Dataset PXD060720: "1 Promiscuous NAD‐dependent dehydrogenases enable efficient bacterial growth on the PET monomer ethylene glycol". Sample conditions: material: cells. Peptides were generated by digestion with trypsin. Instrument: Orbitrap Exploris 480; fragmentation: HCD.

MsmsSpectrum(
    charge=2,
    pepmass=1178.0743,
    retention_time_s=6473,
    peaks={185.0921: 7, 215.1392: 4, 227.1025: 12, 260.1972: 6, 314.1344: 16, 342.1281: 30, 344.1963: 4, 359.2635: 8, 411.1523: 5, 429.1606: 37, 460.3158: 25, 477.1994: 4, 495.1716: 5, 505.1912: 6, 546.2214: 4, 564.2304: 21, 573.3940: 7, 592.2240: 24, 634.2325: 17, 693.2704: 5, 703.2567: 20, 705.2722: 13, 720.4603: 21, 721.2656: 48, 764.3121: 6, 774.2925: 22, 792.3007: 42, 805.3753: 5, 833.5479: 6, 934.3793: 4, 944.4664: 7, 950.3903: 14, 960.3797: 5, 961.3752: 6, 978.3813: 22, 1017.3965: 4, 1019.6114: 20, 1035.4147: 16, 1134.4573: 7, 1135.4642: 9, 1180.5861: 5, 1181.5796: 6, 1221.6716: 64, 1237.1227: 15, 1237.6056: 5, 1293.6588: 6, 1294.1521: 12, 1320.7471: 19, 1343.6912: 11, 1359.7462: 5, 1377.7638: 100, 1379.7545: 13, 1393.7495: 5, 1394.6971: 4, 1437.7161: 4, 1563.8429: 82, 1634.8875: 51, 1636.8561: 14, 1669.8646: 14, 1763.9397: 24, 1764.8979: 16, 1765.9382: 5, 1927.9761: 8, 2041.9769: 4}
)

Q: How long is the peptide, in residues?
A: The peptide has 21 residues.

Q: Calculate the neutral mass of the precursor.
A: A neutral mass of 2354.134 Da follows from (m/z − 1.00728) × 2.

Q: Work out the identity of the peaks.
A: [(260.1972, "y2+ +LK"), (359.2635, "y3+ +V"), (460.3158, "y4+ +T"), (573.3940, "y5+ +L"), (720.4603, "y6+ +F"), (833.5479, "y7+ +I"), (1019.6114, "y9+ +GE"), (1221.6716, "y11+ +SD"), (1320.7471, "y12+ +V"), (1377.7638, "y13+ +G"), (1563.8429, "y14+ +W"), (1634.8875, "y15+ +A"), (1763.9397, "y16+ +E"), (2041.9769, "y18+ +DY"), (185.0921, "b2+ +SP"), (314.1344, "b3+ +E"), (429.1606, "b4+ +D"), (592.2240, "b5+ +Y"), (721.2656, "b6+ +E"), (792.3007, "b7+ +A"), (978.3813, "b8+ +W"), (1035.4147, "b9+ +G"), (1134.4573, "b10+ +V"), (1359.7462, "y13-H2O+"), (411.1523, "b4-H2O+"), (703.2567, "b6-H2O+"), (774.2925, "b7-H2O+"), (960.3797, "b8-H2O+"), (1017.3965, "b9-H2O+"), (564.2304, "a5+"), (693.2704, "a6+"), (764.3121, "a7+"), (950.3903, "a8+"), (215.1392, "int(LT)"), (227.1025, "int(PE)"), (342.1281, "int(PED)"), (505.1912, "int(PEDY)"), (634.2325, "int(PEDYE)"), (705.2722, "int(PEDYEA)"), (961.3752, "b8-H2O+ isotope"), (1135.4642, "b10+ isotope")]

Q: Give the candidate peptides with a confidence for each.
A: SPEDYEAWGVSDGEIFLTVLK (prob. 0.99)

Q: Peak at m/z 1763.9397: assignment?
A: The peak at m/z 1763.9397 is y16+: the last 16 residues (EAWGVSDGEIFLTVLK), charge 1+.

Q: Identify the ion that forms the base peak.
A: Peak at m/z 1377.7638, assigned y13+: the last 13 residues (GVSDGEIFLTVLK), charge 1+.